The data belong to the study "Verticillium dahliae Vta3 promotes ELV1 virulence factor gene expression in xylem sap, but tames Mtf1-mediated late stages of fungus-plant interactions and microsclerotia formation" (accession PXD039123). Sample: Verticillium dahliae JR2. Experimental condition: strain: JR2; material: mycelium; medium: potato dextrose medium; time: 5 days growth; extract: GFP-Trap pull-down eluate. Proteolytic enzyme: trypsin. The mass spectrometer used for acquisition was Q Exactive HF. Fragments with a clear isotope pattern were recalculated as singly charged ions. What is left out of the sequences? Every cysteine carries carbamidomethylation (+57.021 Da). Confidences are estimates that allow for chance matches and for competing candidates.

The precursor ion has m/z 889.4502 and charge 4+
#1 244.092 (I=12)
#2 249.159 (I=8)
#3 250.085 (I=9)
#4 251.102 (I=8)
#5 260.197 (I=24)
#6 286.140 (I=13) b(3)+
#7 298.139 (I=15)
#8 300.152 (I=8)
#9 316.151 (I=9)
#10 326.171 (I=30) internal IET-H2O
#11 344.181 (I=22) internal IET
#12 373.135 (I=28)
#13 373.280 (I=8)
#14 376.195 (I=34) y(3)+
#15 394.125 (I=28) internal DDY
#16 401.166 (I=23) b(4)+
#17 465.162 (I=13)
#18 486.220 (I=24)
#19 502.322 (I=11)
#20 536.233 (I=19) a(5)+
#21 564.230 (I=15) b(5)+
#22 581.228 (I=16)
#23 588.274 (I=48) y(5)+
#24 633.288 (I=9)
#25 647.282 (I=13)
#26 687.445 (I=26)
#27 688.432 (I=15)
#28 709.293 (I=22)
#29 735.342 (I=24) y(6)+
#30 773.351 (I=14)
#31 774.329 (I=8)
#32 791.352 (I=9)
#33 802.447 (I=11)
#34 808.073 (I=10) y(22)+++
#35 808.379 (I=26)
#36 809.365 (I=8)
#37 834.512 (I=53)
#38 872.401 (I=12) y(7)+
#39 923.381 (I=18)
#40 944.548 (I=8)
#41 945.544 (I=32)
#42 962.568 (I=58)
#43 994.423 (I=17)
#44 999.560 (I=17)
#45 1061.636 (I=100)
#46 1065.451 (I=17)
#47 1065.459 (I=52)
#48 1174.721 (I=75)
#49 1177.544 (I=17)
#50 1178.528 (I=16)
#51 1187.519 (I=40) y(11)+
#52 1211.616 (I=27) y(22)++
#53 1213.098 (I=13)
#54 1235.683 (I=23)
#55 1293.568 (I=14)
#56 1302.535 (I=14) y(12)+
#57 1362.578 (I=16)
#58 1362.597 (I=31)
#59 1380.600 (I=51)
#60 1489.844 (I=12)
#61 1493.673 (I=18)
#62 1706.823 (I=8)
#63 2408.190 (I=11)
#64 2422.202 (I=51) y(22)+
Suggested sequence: AVDDYIETLIPLLERGDIIIDGGNSHFPDSNR
ID confidence: 90%
Modified residues: none | Formula: C156H244N42O53 | Calculated monoisotopic mass: 3553.7689 Da | Error: +0.8 ppm | Explained intensity: 28% | Stretches of unproven order: A1-D3, I6-I10, P11-I20, G22-S25, P28-D29, S30-R32